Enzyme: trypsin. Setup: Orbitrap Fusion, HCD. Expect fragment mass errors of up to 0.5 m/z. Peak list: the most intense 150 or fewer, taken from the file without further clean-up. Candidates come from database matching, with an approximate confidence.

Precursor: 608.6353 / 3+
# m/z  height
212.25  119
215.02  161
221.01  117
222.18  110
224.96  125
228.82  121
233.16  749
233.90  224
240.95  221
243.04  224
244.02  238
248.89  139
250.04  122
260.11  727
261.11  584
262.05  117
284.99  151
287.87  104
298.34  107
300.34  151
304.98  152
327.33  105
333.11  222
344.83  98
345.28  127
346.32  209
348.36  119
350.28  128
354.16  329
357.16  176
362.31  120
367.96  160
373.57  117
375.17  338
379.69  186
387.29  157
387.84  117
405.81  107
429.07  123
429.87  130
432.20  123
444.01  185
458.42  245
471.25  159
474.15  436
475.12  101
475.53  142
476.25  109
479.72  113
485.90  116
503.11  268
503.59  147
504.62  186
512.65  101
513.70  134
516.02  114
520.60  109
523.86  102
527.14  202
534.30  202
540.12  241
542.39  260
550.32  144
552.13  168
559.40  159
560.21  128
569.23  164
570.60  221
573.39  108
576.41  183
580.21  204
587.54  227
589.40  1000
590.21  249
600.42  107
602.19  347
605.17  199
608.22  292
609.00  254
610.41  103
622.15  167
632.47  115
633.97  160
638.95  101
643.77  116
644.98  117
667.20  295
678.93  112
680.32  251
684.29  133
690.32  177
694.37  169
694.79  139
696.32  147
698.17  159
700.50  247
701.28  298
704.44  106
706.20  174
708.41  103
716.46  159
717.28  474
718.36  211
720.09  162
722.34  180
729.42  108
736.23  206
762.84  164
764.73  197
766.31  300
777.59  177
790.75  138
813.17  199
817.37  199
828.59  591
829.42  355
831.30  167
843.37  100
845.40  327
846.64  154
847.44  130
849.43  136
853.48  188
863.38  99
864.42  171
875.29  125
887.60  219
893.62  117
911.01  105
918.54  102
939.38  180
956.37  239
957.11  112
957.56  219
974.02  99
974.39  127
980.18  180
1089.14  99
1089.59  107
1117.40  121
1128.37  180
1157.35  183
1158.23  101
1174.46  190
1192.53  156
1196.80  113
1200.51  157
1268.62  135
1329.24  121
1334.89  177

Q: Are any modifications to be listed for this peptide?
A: No reportable modification.

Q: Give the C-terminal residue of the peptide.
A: That is lysine (K).

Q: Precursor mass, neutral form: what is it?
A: Evaluating 3 × (m/z − 1.00728) gives 1822.884 Da.

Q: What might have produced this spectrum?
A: FLGNAFGGSQQQDVDLK - 0.99

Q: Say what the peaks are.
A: {"260.11": "y2", "375.17": "y3", "474.15": "y4", "589.40": "y5", "717.28": "y6", "845.40": "y7", "1117.40": "y10", "559.40": "y10++", "1174.46": "y11", "432.20": "b4", "503.11": "b5", "354.16": "b7++", "357.16": "y3-H2O", "233.16": "a2", "475.12": "y4 isotope", "590.21": "y5 isotope", "718.36": "y6 isotope"}